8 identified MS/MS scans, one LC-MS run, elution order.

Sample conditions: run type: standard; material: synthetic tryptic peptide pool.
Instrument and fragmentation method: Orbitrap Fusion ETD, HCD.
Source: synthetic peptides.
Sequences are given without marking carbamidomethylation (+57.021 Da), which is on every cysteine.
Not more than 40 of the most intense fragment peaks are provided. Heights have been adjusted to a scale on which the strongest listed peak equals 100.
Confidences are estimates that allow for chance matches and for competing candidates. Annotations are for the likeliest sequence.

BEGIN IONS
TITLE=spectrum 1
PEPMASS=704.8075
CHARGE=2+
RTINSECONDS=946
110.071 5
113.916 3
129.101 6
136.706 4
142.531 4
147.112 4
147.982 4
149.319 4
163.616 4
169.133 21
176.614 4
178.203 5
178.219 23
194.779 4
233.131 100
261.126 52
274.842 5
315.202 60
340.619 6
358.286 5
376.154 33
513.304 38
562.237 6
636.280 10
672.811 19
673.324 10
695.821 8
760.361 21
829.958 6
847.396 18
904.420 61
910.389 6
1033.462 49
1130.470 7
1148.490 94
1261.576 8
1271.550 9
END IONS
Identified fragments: [(147.112, "y1"), (315.202, "y3"), (513.304, "y5"), (673.324, "y6"), (760.361, "y7"), (847.396, "y8"), (904.420, "y9"), (1033.462, "y10"), (1148.490, "y11"), (1261.576, "y12"), (261.126, "b2"), (376.154, "b3"), (129.101, "y1-H2O"), (1130.470, "y11-H2O"), (233.131, "a2"), (672.811, "precursor-CH4SO^2")]
Top hit: M(ox)LDEGSSCPTPAK 0.99

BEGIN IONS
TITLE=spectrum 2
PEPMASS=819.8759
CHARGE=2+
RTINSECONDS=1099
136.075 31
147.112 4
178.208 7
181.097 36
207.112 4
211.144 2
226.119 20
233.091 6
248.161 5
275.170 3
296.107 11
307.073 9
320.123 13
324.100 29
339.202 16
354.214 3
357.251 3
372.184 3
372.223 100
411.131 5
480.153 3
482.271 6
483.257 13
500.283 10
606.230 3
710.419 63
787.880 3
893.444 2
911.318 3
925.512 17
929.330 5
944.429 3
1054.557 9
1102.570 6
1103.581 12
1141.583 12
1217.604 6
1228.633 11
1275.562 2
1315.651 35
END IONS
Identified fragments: [(147.112, "y1"), (275.170, "y2"), (372.223, "y3"), (500.283, "y4"), (710.419, "y6"), (925.512, "y8"), (1054.557, "y9"), (1141.583, "y10"), (1228.633, "y11"), (1315.651, "y12"), (324.100, "b2"), (411.131, "b3"), (929.330, "b8"), (354.214, "y3-H2O"), (482.271, "y4-H2O"), (483.257, "y4-NH3"), (480.153, "b4-H2O"), (911.318, "b8-H2O"), (296.107, "a2"), (211.144, "int PL"), (226.119, "int QP"), (339.202, "int QPL"), (136.075, "Imm-Y")]
Top hit: YCSSSESQPLQPQK 0.99

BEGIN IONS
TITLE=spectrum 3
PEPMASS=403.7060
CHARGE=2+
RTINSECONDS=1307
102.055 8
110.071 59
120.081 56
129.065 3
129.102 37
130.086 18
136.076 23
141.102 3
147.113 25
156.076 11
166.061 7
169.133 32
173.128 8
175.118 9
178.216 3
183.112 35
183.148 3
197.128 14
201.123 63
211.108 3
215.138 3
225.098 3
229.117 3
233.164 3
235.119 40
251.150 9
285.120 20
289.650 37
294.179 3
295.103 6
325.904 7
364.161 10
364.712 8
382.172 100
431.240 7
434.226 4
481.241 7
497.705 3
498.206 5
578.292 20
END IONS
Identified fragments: [(285.120, "y2"), (382.172, "y3"), (481.241, "y4"), (578.292, "y5"), (289.650, "y5^2"), (229.117, "b2"), (364.161, "y3-H2O"), (211.108, "b2-H2O"), (102.055, "a1"), (201.123, "a2"), (169.133, "int VP-CO"), (197.128, "int VP"), (235.119, "int PH"), (294.179, "int PVP"), (431.240, "int PVPH"), (110.071, "Imm-H")]
Top hit: EVPVPHE 0.95

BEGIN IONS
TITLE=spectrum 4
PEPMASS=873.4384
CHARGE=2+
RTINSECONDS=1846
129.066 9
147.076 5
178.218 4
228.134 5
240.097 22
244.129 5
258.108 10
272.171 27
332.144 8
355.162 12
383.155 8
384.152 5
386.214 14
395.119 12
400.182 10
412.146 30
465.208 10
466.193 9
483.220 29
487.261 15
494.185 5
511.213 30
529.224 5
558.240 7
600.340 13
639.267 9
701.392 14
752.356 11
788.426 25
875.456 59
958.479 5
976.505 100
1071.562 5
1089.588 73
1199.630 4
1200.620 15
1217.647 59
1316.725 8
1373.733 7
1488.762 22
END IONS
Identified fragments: [(272.171, "y2"), (386.214, "y3"), (487.261, "y4"), (600.340, "y5"), (701.392, "y6"), (788.426, "y7"), (875.456, "y8"), (976.505, "y9"), (1089.588, "y10"), (1217.647, "y11"), (1316.725, "y12"), (1373.733, "y13"), (1488.762, "y14"), (258.108, "b2"), (529.224, "b5"), (1199.630, "y11-H2O"), (1200.620, "y11-NH3"), (240.097, "b2-H2O"), (412.146, "b4-H2O"), (511.213, "b5-H2O"), (639.267, "b6-H2O"), (752.356, "b7-H2O"), (228.134, "int VQ"), (400.182, "int QN(deam)GV")]
Top hit: EQN(deam)GVQLTSSTLTNPR 0.99

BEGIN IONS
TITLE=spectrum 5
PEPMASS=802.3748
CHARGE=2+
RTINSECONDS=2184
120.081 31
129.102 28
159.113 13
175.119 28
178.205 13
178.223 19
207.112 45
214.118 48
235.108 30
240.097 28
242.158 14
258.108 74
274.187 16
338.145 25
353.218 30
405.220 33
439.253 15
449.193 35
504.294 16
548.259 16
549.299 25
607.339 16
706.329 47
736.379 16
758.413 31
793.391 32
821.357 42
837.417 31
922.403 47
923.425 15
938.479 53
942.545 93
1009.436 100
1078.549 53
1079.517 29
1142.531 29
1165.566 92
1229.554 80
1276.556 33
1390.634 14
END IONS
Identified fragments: [(175.119, "y1"), (274.187, "y2"), (607.339, "y4"), (736.379, "y5"), (837.417, "y6"), (938.479, "y7"), (1142.531, "y9"), (1229.554, "y10"), (1165.566, "y10-CH4SO"), (258.108, "b3-H2O"), (793.391, "precursor-H2O^2"), (120.081, "Imm-F")]
Top hit: TSSVSGM(ox)TTEFWVR 0.99

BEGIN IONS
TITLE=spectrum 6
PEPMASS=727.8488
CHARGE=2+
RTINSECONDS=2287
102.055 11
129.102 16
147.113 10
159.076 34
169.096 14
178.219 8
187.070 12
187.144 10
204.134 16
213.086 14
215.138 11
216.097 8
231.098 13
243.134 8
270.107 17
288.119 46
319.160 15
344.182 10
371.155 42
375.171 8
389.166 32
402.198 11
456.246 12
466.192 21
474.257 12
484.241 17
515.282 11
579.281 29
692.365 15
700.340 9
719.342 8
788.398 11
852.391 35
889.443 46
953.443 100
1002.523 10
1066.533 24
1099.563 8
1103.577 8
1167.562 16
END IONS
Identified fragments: [(147.113, "y1"), (204.134, "y2"), (319.160, "y3"), (466.192, "y4"), (579.281, "y5"), (692.365, "y6"), (852.391, "y7"), (953.443, "y8"), (1066.533, "y9"), (1167.562, "y10"), (159.076, "b2"), (288.119, "b3"), (389.166, "b4"), (129.102, "y1-H2O"), (402.198, "y4-CH4SO"), (515.282, "y5-CH4SO"), (788.398, "y7-CH4SO"), (889.443, "y8-CH4SO"), (1002.523, "y9-CH4SO"), (1103.577, "y10-CH4SO"), (270.107, "b3-H2O"), (371.155, "b4-H2O"), (484.241, "b5-H2O"), (719.342, "precursor-NH3^2"), (187.144, "int TI-CO"), (213.086, "int TE-H2O"), (215.138, "int TI"), (231.098, "int TE"), (344.182, "int ETI"), (375.171, "int ITC"), (102.055, "Imm-E")]
Top hit: GTETITCILM(ox)DGK 0.99

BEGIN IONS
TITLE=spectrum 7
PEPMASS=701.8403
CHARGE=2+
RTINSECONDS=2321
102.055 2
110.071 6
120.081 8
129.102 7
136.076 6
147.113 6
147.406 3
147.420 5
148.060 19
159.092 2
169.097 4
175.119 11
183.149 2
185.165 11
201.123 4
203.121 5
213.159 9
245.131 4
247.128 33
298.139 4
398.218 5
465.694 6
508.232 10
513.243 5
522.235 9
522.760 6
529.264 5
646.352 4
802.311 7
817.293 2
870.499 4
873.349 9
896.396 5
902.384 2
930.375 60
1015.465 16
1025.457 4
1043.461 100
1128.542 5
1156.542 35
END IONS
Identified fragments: [(148.060, "y1"), (247.128, "y2"), (398.218, "b3"), (513.243, "b4"), (802.311, "b6"), (873.349, "b7"), (930.375, "b8"), (465.694, "b8^2"), (1043.461, "b9"), (522.235, "b9^2"), (1156.542, "b10"), (1025.457, "b9-H2O"), (902.384, "a8"), (1015.465, "a9"), (1128.542, "a10"), (185.165, "int LV-CO"), (213.159, "int LV"), (102.055, "Imm-E"), (110.071, "Imm-H"), (120.081, "Imm-F")]
Top hit: IFHDCEAGLLVE 0.99

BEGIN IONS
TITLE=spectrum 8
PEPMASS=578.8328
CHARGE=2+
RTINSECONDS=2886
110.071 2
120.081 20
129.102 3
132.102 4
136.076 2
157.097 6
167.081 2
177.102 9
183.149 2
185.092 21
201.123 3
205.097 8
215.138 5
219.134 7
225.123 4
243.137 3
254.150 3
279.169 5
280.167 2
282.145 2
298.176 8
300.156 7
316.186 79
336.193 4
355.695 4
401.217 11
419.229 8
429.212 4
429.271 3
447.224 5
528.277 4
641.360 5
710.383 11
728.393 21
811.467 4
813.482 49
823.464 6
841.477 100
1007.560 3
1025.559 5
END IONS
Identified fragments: [(132.102, "y1"), (219.134, "y2"), (316.186, "y3"), (429.271, "y4"), (528.277, "b4"), (641.360, "b5"), (728.393, "b6"), (841.477, "b7"), (1025.559, "b9"), (201.123, "y2-H2O"), (298.176, "y3-H2O"), (710.383, "b6-H2O"), (355.695, "b6-H2O^2"), (823.464, "b7-H2O"), (1007.560, "b9-H2O"), (813.482, "a7"), (157.097, "int PS-CO"), (167.081, "int PS-H2O"), (185.092, "int PS"), (215.138, "int EL-CO"), (225.123, "int EL-H2O"), (243.137, "int EL")]
Top hit: RELELSLPSL 0.98